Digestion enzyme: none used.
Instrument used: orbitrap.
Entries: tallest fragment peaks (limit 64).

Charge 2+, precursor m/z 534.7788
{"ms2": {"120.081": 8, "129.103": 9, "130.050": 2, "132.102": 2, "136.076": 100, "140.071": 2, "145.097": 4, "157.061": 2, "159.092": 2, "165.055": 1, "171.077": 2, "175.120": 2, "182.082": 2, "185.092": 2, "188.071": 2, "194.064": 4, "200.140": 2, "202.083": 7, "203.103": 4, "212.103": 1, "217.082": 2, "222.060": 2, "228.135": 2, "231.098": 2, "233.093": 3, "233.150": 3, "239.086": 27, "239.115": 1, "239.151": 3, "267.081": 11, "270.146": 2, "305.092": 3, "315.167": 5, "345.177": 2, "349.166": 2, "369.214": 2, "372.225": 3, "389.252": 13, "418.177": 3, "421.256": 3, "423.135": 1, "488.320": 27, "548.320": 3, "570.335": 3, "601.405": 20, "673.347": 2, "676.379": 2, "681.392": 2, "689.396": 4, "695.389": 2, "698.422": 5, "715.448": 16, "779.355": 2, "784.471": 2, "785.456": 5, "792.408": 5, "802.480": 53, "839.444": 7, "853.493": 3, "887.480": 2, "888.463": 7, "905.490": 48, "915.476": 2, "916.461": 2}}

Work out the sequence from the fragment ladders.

Precursor at m/z 534.7788 and 2+, hence neutral mass 1067.543 Da.

Reading from the C-terminal end, the y series starts at water plus a proton (19.018):
y1 132.102: +113.084 = L/I
y2 233.150: +101.048 = T
y3 389.252: +156.102 = R
y4 488.320: +99.068 = V
y5 601.405: +113.085 = L/I
y6 715.448: +114.043 = N
y7 802.480: +87.032 = S
y8 905.490: +103.010 = C
MH+ exceeds the last y ion by 163.06, corresponding to Y

YCSNLVRTL, calculated mass 1067.543 Da, is the peptide that was matched. The ladders do not distinguish L from I.

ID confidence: 99%
Fragment annotation: 132.102 y1; 136.076 imm Y; 200.140 NL-CO internal; 202.083 SN internal; 228.135 NL internal; 233.150 y2; 239.086 a2; 267.081 b2; 305.092 CSN internal; 315.167 SNL internal; 372.225 y3-NH3; 389.252 y3; 418.177 CSNL internal; 488.320 y4; 601.405 y5; 698.422 y6-NH3; 715.448 y6; 784.471 y7-H2O; 785.456 y7-NH3; 802.480 y7; 887.480 y8-H2O; 888.463 y8-NH3; 905.490 y8